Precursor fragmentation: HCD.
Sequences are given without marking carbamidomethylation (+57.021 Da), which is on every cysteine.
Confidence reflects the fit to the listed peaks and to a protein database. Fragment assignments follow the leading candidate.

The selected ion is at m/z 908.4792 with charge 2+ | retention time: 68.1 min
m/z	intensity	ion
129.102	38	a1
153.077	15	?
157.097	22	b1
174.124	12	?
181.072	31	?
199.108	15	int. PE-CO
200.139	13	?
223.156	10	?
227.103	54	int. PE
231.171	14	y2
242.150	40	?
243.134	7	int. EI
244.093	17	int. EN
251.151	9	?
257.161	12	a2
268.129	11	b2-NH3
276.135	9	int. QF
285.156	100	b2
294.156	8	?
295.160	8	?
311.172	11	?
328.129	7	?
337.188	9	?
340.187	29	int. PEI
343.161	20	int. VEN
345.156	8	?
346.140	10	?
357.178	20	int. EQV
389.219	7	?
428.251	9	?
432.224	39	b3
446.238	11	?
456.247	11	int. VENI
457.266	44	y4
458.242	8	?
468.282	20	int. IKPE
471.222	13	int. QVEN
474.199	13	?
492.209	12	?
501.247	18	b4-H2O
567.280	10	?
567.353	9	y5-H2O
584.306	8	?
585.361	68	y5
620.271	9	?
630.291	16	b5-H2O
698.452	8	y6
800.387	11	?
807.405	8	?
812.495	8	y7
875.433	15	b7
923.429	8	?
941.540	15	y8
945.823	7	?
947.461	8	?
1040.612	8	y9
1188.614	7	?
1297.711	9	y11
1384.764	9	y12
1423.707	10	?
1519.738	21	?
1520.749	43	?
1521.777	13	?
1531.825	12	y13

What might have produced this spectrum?
- [Carbamyl]-LQFSEQVENIKPEIV 0.99

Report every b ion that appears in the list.
b1, b2, b3 and b7.

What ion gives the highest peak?
That's b2 at m/z 285.156, in other words the first 2 residues (LQ), charge 1+.

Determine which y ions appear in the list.
y2, y4, y5, y6, y7, y8, y9, y11, y12 and y13.

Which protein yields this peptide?
Protein diaphanous homolog 1 (DIAPH1, O60610), residues 944 to 958.